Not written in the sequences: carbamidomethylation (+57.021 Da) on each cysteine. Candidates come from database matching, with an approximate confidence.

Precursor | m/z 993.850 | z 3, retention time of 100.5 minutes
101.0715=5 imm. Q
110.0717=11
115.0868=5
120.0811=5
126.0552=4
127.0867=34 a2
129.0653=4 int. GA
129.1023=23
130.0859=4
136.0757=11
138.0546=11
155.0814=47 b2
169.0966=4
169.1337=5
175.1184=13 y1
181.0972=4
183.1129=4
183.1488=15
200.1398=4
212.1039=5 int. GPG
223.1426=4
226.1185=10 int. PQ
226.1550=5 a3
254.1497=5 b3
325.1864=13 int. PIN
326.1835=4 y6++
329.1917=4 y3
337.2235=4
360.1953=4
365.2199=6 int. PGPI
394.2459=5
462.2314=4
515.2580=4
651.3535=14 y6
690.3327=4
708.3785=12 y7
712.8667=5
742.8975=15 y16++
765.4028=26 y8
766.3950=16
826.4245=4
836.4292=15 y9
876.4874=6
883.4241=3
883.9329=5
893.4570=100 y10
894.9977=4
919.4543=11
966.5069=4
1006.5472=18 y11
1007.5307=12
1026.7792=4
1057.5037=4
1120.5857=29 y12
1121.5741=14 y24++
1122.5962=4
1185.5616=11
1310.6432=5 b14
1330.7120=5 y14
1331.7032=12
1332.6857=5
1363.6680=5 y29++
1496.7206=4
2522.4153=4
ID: GPVPSSRGPM[+15.9949]TGGIQGPGPINIGAGGPPQGPR
Confidence: strong, 90%
Formula: C127H207N41O40S | Theoretical neutral mass: 2978.5145 Da | Matched intensity: 62% | Bond coverage: 15 of 31 | Protein's organism: Homo sapiens | Order taken from the database: G1-P2, P4-G8, P9-I14, Q15-G16, P17-G18, P19-I20, P27-Q29, G30-P31

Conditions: The material is from Homo sapiens. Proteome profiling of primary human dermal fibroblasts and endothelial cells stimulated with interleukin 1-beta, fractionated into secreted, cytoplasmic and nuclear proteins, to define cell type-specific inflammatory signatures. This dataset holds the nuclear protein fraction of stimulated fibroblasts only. Sample conditions: material: fibroblast cells; treatment: interleukin 1-beta; extract: nuclear protein fraction; method: data-dependent LC-MS/MS, Q Exactive, label-free. The peptides come from proteins digested with trypsin. The method of fragmentation was HCD.